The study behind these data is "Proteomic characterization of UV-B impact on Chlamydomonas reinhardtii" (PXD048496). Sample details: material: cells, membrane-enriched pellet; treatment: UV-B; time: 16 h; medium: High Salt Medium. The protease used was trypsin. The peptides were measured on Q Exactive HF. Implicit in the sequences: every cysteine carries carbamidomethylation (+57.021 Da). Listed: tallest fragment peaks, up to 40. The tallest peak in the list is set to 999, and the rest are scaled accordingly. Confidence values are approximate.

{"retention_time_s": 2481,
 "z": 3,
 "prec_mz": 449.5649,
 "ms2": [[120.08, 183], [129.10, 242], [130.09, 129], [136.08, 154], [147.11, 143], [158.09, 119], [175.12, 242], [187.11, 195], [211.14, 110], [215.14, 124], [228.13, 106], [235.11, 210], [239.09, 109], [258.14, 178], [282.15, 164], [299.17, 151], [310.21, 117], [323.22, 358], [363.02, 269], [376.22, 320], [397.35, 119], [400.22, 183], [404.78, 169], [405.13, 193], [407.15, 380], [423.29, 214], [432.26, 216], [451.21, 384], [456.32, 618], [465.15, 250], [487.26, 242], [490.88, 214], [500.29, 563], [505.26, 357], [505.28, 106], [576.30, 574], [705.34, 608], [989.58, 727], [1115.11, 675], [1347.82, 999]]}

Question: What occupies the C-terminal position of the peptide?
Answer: Lysine, i.e. K.

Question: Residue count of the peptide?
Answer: 12 residues.

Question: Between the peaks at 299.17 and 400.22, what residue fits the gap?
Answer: With a residue mass of 101.05, threonine (T) matches the gap of 101.05.

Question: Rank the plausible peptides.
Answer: NALTELEAETQK [0.98]

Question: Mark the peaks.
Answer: 129.10 -> y1-H2O, 130.09 -> y1-NH3, 147.11 -> y1, 158.09 -> a2, 258.14 -> y2-NH3, 282.15 -> b3-NH3, 299.17 -> b3, 376.22 -> y3, 400.22 -> b4, 487.26 -> y4-H2O, 505.26 -> y4, 576.30 -> y5, 705.34 -> y6